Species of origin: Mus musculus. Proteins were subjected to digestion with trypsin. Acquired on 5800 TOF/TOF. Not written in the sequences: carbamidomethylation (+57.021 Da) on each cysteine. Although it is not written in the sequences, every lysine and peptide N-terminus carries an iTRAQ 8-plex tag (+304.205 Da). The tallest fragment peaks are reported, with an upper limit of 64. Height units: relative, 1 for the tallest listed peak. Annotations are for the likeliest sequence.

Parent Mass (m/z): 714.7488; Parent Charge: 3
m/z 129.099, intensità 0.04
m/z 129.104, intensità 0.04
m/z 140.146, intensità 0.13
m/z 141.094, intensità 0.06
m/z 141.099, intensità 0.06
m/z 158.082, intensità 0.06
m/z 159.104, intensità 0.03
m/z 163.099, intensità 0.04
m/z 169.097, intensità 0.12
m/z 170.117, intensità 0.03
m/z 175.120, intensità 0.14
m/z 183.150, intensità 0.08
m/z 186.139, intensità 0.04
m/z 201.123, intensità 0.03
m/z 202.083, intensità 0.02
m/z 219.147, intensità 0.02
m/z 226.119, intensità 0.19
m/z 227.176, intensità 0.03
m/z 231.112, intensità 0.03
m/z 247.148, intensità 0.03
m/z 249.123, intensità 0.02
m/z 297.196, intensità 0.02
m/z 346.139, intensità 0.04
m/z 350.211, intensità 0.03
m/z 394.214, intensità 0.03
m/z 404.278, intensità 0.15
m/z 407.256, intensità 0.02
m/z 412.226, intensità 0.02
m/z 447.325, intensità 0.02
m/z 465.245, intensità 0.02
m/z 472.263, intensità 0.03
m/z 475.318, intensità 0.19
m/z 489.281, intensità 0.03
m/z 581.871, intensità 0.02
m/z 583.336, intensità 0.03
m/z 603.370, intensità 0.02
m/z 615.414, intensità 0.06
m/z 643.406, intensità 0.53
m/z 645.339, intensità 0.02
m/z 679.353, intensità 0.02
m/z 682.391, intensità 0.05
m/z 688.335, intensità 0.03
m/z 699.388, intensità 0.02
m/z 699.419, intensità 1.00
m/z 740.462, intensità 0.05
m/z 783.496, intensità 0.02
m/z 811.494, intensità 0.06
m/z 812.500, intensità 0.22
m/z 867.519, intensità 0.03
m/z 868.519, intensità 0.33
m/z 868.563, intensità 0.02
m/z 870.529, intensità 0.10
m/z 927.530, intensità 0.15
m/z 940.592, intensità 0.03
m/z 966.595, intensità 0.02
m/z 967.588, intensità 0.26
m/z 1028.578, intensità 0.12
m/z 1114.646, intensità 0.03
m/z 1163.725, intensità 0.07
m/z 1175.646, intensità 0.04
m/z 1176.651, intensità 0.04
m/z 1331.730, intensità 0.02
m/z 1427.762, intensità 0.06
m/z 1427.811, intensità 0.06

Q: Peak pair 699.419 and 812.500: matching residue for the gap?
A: The match is leucine or isoleucine (L/I): gap 113.081, residue mass 113.084.

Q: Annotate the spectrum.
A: 175.120 y1; 489.281 y4; 699.419 y6; 350.211 y6++; 812.500 y7; 927.530 y8; 1028.578 y9; 1175.646 y10; 1331.730 y12; 404.278 b1; 475.318 b2; 643.406 b4; 740.462 b5; 811.494 b6; 868.519 b7; 967.588 b8; 1114.646 b9; 682.391 y6-NH3; 447.325 a2; 615.414 a4; 169.097 int(AP); 201.123 int(IS); 202.083 int(SN); 226.119 int(PAG); 231.112 int(FT-H2O); 249.123 int(FT); 1176.651 y10 13C

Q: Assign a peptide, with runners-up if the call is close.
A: VAPAPAGVFTDIPISNIR [99%]

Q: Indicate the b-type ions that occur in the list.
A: b1, b2, b4, b5, b6, b7, b8 and b9.

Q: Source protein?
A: Dihydrolipoyllysine-residue acetyltransferase component of pyruvate dehydrogenase complex, mitochondrial (Dlat, Q8BMF4), residues 407 to 424.